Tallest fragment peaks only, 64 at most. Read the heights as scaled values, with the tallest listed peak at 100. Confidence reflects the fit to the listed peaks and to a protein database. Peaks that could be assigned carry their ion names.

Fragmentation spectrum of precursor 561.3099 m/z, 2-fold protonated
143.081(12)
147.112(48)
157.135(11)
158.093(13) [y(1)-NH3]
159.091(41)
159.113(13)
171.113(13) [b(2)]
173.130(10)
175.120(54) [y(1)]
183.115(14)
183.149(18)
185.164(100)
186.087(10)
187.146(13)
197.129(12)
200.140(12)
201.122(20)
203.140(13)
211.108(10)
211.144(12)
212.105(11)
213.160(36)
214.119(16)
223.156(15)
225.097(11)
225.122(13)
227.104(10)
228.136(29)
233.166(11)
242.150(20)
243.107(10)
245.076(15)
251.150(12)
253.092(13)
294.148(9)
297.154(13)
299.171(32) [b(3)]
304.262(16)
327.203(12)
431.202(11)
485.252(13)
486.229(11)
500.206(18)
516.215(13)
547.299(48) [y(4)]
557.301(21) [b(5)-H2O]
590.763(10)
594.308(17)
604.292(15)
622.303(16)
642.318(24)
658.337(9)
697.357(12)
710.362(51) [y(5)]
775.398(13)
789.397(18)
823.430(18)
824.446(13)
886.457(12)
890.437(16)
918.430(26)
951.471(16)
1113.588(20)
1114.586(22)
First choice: LGQIYPFQR, 98%
Molecular formula: C53H80N14O13; Calculated monoisotopic mass: 1120.6029 Da; Precursor mass error: +2.1 ppm; Bonds covered: 5 of 8; From protein: Isoform 2 of Phospholipid phosphatase 1 (PLPP1, O14494-2); Protein's organism: Homo sapiens; Neutral mass: 1120.605 Da; Order not fixed by the main ion series: L1-G2, P6-Q8

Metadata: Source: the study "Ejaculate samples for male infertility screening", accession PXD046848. Species: Homo sapiens. Conditions of this sample: material: spermatozoa; clinical group: healthy normozoospermic fertile. Enzyme: trypsin. Which instrument? Q Exactive HF.